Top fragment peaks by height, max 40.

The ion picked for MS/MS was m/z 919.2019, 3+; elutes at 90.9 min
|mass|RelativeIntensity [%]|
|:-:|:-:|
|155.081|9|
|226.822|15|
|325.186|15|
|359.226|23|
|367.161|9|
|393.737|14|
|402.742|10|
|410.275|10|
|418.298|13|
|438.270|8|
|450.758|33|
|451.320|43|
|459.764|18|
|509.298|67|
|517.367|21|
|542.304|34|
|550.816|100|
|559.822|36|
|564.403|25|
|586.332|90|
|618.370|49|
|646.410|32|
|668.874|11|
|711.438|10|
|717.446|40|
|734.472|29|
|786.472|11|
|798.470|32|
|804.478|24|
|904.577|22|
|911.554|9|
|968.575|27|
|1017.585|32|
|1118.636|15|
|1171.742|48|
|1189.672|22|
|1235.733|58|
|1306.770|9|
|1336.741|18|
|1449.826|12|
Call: (+304.21)-LVEASNVTAFLAPGIGISM(+15.99)IK(+304.21) - almost certain
Molecular formula: C113[13C]14H213N25[15N]4O35S; Explained intensity: 57%; Bonds covered: 17 of 20; Source protein: Outer membrane protein beta-barrel domain-containing protein (Bd3340, Q6MI35)
Annotation:
y9: 1235.73
y9^2+: 618.37
y9-64: 1171.74
y1: 451.32
b4: 717.45
y4: 798.47
b3: 646.41
b7: 1017.59
y4-64: 734.47
y6: 968.58
y2: 564.40
b5: 804.48
y6-64: 904.58
b9: 1189.67
b2: 517.37
b10: 1336.74
b8: 1118.64
PGIG internal: 325.19
b1: 418.30
b11: 1449.83
b5-18: 786.47
y3: 711.44
y5: 911.55
y10: 1306.77
PG internal: 155.08
PGIGI internal: 438.27

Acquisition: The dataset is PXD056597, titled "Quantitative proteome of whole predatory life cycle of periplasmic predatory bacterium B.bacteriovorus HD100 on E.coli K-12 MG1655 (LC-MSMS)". Sample from Bdellovibrio bacteriovorus HD100. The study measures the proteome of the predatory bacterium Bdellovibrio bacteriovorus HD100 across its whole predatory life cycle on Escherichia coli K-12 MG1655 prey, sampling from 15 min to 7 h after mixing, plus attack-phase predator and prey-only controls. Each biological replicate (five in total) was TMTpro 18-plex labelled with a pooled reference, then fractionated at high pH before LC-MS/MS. Sample conditions: strain: HD100 and K-12 MG1655; material: cell pellet; genotype: wild type; medium: Ca/HEPES buffer. Digested with trypsin. The data come from Orbitrap Fusion Lumos.